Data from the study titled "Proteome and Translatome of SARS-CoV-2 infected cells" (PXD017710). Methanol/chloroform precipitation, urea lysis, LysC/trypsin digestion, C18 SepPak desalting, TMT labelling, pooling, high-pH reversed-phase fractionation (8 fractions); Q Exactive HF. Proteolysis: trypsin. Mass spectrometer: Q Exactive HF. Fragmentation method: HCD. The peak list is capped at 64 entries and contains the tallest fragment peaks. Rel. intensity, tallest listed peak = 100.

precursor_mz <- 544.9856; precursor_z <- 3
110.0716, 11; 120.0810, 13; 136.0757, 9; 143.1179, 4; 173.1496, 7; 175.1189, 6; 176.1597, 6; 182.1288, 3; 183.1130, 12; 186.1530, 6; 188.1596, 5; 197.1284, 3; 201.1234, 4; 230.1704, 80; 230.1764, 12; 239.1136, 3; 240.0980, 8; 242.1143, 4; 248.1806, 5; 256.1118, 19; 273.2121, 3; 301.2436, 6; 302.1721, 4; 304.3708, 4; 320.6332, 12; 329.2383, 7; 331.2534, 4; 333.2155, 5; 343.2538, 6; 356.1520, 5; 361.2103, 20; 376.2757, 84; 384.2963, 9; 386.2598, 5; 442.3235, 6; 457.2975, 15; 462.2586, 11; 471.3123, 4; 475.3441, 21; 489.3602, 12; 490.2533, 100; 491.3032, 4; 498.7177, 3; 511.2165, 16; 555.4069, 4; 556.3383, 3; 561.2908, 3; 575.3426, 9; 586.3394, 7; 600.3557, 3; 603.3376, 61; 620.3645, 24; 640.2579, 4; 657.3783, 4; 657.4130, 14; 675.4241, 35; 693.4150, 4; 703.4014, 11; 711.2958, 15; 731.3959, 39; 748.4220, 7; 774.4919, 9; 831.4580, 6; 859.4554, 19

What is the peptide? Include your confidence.
(tmt)-MELQQVEGLK(tmt) [0.99]

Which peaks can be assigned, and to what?
376.28 [y_1 +K(tmt)]; 489.36 [y_2 +L]; 675.42 [y_4 +EG]; 774.49 [y_5 +V]; 361.21 [b_1 +(tmt)-M]; 490.25 [b_2 +E]; 603.34 [b_3 +L]; 731.40 [b_4 +Q]; 859.46 [b_5 +Q]; 657.41 [y_4-H2O]; 333.22 [a_1]; 462.26 [a_2]; 575.34 [a_3]; 703.40 [a_4]; 831.46 [a_5]; 230.17 [intact tag]

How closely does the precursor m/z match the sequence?
The m/z should be 544.9847 in theory, so the error is +1.7 ppm.

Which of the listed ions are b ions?
b1, b2, b3, b4 and b5.

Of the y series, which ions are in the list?
y1, y2, y4 and y5.

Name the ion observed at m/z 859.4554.
Peak at m/z 859.4554, assigned b_5: the first 5 residues (MELQQ), charge 1+.